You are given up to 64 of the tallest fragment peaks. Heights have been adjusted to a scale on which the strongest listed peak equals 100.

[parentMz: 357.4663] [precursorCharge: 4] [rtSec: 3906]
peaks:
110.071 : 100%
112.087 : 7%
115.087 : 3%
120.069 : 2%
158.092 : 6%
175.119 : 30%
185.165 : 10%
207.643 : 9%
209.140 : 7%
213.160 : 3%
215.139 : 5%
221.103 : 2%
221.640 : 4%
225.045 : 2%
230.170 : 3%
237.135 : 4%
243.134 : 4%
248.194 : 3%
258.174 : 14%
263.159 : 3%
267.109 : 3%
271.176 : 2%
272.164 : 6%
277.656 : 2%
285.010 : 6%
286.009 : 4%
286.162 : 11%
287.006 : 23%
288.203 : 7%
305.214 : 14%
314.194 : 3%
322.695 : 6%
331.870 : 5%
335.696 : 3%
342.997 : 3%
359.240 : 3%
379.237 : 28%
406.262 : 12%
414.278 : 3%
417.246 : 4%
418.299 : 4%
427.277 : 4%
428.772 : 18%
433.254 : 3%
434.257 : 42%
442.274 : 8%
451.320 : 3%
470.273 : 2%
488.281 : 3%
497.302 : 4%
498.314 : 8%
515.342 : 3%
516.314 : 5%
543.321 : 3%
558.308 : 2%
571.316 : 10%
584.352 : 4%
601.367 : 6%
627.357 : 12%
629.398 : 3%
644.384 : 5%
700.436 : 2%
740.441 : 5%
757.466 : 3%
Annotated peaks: {"110.071": "imm. H", "112.087": "imm. R-NH3", "158.092": "y1-NH3", "175.119": "y1", "185.165": "int(VI-CO)", "209.140": "int(HV-CO)", "213.160": "int(VI)", "215.139": "int(IE-CO)", "237.135": "int(HV)", "243.134": "int(IE)", "258.174": "y4²⁺", "286.162": "b2²⁺", "305.214": "cleaved tag", "314.194": "y2-NH3", "322.695": "y5²⁺", "331.870": "y8³⁺", "335.696": "b3²⁺", "379.237": "y6²⁺", "406.262": "a1", "427.277": "y3-NH3", "428.772": "y7²⁺", "434.257": "b1", "470.273": "int(EALR)", "497.302": "y8²⁺", "498.314": "y4-NH3", "515.342": "y4", "543.321": "a2", "571.316": "b2", "627.357": "y5-NH3", "644.384": "y5", "740.441": "y6-NH3", "757.466": "y6"}
Suggested sequence: [TMTpro]-EHVIEALRR (prob. 99%)
Modified residues: a TMTpro tag on the N-terminus; Elemental formula: C56[13C]7H108N18[15N]2O17; Theoretical neutral mass: 1425.8377 Da; Intensity explained: 74%; Bond coverage: 6 of 8; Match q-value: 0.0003; Neutral mass: 1425.836 Da

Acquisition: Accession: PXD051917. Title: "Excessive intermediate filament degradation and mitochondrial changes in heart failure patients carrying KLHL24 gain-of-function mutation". The sample was prepared from Homo sapiens. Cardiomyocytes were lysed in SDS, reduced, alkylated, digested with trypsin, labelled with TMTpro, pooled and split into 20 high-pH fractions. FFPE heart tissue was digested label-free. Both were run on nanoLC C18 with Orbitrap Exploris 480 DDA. Protease: trypsin. Mass spectrometer: Orbitrap Exploris 480. Fragmentation method: HCD.